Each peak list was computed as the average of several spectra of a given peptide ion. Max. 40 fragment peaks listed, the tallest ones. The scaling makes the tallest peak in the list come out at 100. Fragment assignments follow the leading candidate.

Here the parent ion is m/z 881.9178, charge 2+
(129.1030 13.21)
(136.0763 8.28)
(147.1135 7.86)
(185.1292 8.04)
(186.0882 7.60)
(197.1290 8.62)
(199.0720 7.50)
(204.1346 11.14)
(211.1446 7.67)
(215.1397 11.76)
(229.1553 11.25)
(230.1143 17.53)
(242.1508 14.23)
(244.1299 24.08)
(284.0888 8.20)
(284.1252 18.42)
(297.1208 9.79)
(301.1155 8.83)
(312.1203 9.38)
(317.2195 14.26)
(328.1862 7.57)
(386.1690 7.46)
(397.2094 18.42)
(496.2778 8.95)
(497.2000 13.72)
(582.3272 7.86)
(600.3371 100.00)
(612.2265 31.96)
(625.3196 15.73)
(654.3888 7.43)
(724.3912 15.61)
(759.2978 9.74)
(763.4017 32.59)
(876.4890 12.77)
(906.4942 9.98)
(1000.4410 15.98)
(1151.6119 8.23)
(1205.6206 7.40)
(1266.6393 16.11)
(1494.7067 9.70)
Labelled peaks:
  129.1030 y1-H2O
  136.0763 Imm-Y
  147.1135 y1
  186.0882 int GQ
  204.1346 y2
  242.1508 int QL
  284.1252 a3
  301.1155 int GQD
  312.1203 b3
  317.2195 y3
  386.1690 int AEGQ
  397.2094 int PGEL
  497.2000 b5
  582.3272 y6-H2O
  600.3371 y6
  612.2265 b6
  759.2978 b7
  763.4017 y7
  876.4890 y8
  1000.4410 b9
  1151.6119 y10
  1266.6393 y11
Best match: E(-18.01)AEGQDFQLYPGELGK (secure)
Molecular formula: C79H115N19O27
Explained intensity: 66%
Source protein: Probable Fe(2+)-trafficking protein (yggX, P0A8P3)
Residues whose order the peaks leave open: E1-E3, G4-Q5, P11-E13

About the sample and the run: Sample origin: Escherichia coli. Fragment ions were generated by HCD.